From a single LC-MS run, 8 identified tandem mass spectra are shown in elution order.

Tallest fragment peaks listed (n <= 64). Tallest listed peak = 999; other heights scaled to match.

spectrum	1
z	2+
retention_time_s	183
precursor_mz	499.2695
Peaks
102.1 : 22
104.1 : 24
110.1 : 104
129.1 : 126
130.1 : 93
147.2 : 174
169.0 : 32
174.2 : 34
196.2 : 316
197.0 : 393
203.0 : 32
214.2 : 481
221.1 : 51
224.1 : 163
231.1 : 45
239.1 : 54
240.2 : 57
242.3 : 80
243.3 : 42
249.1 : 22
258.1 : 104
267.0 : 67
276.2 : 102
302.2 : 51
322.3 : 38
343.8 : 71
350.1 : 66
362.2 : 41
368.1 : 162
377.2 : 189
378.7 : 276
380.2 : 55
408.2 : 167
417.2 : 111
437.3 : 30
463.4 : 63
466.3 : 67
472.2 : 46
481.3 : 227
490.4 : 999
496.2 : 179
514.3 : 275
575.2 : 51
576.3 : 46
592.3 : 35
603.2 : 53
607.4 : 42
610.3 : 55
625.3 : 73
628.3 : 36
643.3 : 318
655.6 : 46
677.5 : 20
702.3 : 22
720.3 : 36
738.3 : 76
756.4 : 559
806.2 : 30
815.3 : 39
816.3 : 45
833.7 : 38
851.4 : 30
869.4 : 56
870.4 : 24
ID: QIIEHTEK
Confidence in the match: high, 99%
Intensity explained: 60%; Bonds covered: 7 of 7
Labelled peaks: {"110.1": "immonium H", "129.1": "y1-H2O", "147.2": "y1", "214.2": "a2", "224.1": "b2-H2O", "242.3": "b2", "258.1": "y2-H2O or y4++", "276.2": "y2", "377.2": "y3", "378.7": "y6++", "466.3": "b4-H2O", "490.4": "precursor-H2O++", "496.2": "y4-H2O", "514.3": "y4", "603.2": "b5-H2O", "625.3": "y5-H2O", "643.3": "y5", "738.3": "y6-H2O", "756.4": "y6", "851.4": "b7", "869.4": "y7", "870.4": "y7 iso1"}

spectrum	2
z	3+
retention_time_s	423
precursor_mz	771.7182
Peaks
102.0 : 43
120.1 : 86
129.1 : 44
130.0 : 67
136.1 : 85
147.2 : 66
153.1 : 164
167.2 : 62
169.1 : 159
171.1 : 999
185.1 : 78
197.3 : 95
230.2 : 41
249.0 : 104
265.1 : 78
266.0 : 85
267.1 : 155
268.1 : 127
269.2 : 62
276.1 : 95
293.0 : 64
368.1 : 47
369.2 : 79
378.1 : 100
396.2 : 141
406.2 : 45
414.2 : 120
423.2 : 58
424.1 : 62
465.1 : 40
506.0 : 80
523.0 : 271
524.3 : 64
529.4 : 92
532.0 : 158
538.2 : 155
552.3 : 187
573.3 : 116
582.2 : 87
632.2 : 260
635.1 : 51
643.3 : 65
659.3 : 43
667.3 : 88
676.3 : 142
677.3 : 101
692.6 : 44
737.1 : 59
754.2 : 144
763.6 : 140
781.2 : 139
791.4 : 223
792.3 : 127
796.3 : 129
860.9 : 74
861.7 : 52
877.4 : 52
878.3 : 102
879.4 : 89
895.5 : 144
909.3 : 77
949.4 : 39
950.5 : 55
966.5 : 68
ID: RVLC(cam)FDSTTAPVANTQGPNHK
Confidence in the match: high, 99%
Intensity explained: 28%; Bonds covered: 11 of 20
Labelled peaks: {"120.1": "immonium F", "130.0": "y1-NH3", "147.2": "y1", "185.1": "b3++", "265.1": "b4++", "267.1": "y2-NH3", "369.2": "b3", "396.2": "b6++", "552.3": "y5", "582.2": "y11++", "676.3": "b5", "781.2": "y7", "791.4": "b6", "792.3": "b6 iso1", "877.4": "y8-H2O", "878.3": "b7", "895.5": "y8", "966.5": "y9"}

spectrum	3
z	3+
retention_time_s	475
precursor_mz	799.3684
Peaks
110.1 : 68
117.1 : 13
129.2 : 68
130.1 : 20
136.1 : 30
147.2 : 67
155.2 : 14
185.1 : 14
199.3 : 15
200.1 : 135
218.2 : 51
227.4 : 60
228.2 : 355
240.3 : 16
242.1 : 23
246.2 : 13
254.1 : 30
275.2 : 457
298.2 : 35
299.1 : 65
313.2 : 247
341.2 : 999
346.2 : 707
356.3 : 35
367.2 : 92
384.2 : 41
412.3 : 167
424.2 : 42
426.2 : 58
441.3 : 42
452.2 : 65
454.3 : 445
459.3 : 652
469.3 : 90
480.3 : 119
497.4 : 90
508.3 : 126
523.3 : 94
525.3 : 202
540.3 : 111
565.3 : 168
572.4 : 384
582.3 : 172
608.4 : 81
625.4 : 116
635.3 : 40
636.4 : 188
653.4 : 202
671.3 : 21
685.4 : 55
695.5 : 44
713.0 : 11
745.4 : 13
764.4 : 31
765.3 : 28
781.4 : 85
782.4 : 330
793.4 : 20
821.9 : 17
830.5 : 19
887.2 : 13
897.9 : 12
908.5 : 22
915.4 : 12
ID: VC(cam)HNLGYAHYC(cam)LGNYQEAVK
Confidence in the match: high, 99%
Intensity explained: 36%; Bonds covered: 5 of 19
Labelled peaks: {"110.1": "immonium H", "129.2": "y1-H2O", "136.1": "immonium Y", "147.2": "y1", "228.2": "y2-H2O", "242.1": "b2-H2O", "299.1": "y3-H2O", "341.2": "b6++", "426.2": "y7++", "459.3": "b11+++", "582.3": "y10-H2O++", "608.4": "b10++ or b15+++", "653.4": "a6", "764.4": "b13-H2O++", "908.5": "y8"}

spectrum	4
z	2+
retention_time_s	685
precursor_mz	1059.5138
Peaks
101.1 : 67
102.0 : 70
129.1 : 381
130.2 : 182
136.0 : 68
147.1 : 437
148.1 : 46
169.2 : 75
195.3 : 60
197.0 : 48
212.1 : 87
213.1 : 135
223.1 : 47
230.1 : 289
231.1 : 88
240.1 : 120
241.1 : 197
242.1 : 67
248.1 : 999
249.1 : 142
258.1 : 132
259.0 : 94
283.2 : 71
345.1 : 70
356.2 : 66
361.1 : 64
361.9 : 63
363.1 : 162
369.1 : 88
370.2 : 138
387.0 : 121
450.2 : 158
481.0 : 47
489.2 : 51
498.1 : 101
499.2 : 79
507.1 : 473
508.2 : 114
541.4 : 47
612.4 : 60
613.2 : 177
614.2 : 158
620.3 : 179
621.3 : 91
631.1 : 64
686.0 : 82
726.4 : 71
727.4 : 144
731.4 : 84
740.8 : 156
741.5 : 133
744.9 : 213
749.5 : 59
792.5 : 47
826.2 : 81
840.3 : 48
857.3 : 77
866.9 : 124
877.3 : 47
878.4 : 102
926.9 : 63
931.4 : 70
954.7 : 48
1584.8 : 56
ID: QEEEDLLRVEEQLGSDTK
Confidence in the match: high, 99%
Intensity explained: 68%; Bonds covered: 12 of 17
Labelled peaks: {"101.1": "a1", "129.1": "y1-H2O", "147.1": "y1", "230.1": "a2", "240.1": "b2-H2O", "241.1": "b2-NH3", "248.1": "y2", "258.1": "b2", "345.1": "y3-H2O", "363.1": "y3", "369.1": "b3-H2O", "370.2": "b3-NH3", "387.0": "b3", "450.2": "y4", "489.2": "y5-H2O", "498.1": "b4-H2O", "507.1": "y5", "508.2": "y5 iso1", "613.2": "b5-H2O", "620.3": "y6", "621.3": "y6 iso1", "631.1": "b5", "686.0": "b11++", "726.4": "b6-H2O", "731.4": "y7-NH3", "744.9": "y13++", "840.3": "b7-NH3", "857.3": "b7", "866.9": "y15++", "877.3": "y8", "878.4": "b15++", "931.4": "y16++", "1584.8": "y14-H2O"}

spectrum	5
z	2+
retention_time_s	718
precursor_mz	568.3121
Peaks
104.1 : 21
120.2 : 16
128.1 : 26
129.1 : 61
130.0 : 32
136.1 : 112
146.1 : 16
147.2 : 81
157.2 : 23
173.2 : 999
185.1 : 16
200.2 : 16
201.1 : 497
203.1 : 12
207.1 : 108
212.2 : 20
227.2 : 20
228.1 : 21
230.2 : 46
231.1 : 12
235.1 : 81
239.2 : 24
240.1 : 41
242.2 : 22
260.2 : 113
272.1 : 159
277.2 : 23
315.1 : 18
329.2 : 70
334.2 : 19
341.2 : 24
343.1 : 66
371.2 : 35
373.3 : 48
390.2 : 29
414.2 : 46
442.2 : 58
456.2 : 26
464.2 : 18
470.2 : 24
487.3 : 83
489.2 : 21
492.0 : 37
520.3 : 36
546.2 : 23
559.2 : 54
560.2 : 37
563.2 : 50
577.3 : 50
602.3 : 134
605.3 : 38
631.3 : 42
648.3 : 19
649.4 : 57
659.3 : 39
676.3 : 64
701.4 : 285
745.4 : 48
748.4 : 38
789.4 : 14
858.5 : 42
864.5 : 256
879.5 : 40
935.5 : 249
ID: QQMVEFLIK
Confidence in the match: fairly high, 90%
Intensity explained: 17%; Bonds covered: 7 of 8
Labelled peaks: {"104.1": "immonium M", "129.1": "y1-H2O", "147.2": "y1", "239.2": "b2-H2O", "240.1": "b2-NH3", "242.2": "y2-H2O", "260.2": "y2", "371.2": "b3-NH3", "373.3": "y3", "470.2": "b4-NH3", "487.3": "b4", "520.3": "y4", "649.4": "y5", "745.4": "b6-H2O", "748.4": "y6", "858.5": "b7-H2O", "879.5": "y7"}

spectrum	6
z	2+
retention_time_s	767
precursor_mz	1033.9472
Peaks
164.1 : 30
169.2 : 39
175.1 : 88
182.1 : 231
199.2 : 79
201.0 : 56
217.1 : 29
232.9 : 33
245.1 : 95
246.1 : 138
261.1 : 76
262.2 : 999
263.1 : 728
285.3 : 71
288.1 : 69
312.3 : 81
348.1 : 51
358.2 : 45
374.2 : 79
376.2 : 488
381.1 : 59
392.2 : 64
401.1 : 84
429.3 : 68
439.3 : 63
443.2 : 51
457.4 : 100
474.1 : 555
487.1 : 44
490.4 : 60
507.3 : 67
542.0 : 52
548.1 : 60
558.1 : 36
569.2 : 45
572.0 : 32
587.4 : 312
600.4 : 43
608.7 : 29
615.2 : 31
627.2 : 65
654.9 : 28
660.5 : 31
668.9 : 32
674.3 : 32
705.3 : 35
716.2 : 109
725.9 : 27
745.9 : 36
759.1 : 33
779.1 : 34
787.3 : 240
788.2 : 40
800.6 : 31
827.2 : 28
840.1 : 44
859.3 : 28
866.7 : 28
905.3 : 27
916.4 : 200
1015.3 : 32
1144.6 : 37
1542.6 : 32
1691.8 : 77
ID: DM(ox)LMEGTEEVEAELPDSR
Confidence in the match: high, 99%
Intensity explained: 56%; Bonds covered: 9 of 17
Labelled peaks: {"175.1": "y1", "245.1": "b2-H2O or y2-NH3", "246.1": "b2-NH3", "262.2": "y2", "348.1": "a3", "358.2": "b3-H2O", "376.2": "b3", "457.4": "y4-NH3", "474.1": "y4", "507.3": "b4", "569.2": "y5-H2O", "587.4": "y5", "716.2": "y6 or y13++", "787.3": "y7", "788.2": "y7 iso1", "905.3": "b8-H2O", "916.4": "y8", "1144.6": "y10", "1542.6": "y14-H2O", "1691.8": "y15"}

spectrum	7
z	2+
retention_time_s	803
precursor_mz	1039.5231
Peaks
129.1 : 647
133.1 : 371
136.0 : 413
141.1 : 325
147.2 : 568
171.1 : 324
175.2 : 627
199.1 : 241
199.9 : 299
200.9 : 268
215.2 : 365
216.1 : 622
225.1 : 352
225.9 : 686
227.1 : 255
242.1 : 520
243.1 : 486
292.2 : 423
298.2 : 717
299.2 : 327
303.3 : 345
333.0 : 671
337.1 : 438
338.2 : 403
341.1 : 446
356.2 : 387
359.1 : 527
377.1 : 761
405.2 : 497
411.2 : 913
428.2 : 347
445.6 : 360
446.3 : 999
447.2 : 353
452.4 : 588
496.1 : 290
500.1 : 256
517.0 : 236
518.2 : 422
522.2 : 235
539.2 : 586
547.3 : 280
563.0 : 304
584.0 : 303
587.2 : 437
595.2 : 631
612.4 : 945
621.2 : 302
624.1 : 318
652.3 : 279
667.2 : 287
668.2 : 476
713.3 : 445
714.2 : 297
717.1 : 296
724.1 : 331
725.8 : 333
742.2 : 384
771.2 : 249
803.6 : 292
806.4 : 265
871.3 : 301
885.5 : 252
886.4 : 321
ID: GDC(cam)YQVLIEDC(cam)IPVLKR
Confidence in the match: fairly high, 90%
Intensity explained: 14%; Bonds covered: 7 of 16
Labelled peaks: {"136.0": "immonium Y", "175.2": "y1", "303.3": "y2", "333.0": "b3", "496.1": "b4", "612.4": "y5", "624.1": "b5", "885.5": "y7"}

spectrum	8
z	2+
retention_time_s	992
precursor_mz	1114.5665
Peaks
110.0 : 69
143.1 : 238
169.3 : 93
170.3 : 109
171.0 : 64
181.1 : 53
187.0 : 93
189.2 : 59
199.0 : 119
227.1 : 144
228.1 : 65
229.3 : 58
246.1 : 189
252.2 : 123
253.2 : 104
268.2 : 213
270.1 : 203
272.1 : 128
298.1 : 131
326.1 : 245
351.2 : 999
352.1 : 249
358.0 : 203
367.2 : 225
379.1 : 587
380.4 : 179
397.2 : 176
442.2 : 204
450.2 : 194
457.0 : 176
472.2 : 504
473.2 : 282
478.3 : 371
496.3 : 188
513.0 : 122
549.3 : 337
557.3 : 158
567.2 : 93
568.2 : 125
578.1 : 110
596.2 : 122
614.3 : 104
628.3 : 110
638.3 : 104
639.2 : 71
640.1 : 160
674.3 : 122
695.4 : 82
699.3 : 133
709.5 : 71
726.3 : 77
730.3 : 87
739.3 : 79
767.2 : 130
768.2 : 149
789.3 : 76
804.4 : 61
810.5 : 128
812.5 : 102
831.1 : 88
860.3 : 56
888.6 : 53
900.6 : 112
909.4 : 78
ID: EPAVVAAEAATVAAATMAMPEVK
Confidence in the match: high, 99%
Intensity explained: 36%; Bonds covered: 11 of 22
Labelled peaks: {"199.0": "a2", "227.1": "b2", "246.1": "y2", "270.1": "a3", "298.1": "b3", "379.1": "b4-H2O", "397.2": "b4", "472.2": "y4", "478.3": "b5-H2O", "496.3": "b5", "549.3": "b6-H2O", "567.2": "b6", "638.3": "b7", "674.3": "y6", "739.3": "a8", "767.2": "b8", "810.5": "a9", "909.4": "b10"}

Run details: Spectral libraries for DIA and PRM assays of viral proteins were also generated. The protease here was trypsin. The mass spectrometer used for acquisition was Orbitrap Fusion Lumos. Low-resolution MS/MS; allow 0.5 m/z on fragment masses.